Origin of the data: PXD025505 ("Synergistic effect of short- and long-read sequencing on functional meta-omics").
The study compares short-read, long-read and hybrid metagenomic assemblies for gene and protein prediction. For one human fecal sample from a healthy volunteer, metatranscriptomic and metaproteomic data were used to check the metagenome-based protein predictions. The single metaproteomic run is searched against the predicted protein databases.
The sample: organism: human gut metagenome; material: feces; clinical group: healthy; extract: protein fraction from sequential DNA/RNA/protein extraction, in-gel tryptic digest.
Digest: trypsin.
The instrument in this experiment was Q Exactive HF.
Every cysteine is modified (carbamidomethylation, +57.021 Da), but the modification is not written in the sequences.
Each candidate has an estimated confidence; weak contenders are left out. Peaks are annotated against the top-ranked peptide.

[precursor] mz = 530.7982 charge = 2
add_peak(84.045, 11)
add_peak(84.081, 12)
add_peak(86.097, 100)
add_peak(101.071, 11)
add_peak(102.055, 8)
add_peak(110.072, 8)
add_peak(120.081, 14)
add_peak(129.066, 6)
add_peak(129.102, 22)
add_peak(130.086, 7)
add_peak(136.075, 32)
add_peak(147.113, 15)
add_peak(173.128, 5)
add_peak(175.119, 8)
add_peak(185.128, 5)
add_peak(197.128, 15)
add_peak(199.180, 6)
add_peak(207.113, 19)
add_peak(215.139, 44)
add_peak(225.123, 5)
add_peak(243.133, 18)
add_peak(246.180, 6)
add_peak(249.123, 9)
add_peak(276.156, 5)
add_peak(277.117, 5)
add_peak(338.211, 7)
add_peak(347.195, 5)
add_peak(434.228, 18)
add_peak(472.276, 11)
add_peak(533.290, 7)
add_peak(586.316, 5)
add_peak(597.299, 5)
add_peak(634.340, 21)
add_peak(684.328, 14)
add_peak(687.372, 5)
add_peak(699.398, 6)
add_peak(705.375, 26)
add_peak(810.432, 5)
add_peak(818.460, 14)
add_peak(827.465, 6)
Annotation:
mz,ion
86.097,Imm-L/I
215.139,a(2)
705.375,y(7)
129.102,y(1)-H2O
634.340,y(6)
243.133,b(2)
434.228,y(4)
147.113,y(1)
818.460,y(8)
84.081,Imm-K-NH3
84.045,Imm-E-H2O
102.055,a(1)
130.086,y(1)-NH3
533.290,y(5)
338.211,b(3)-H2O
225.123,b(2)-H2O
347.195,y(3)
687.372,y(7)-H2O
185.128,IA internal
276.156,y(2)
Likeliest peptide: EIIATVSAEK
Reliability: 99%
PTMs: none; Calculated monoisotopic mass: 1059.5812 Da; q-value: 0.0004; Order taken from the database: E1-I2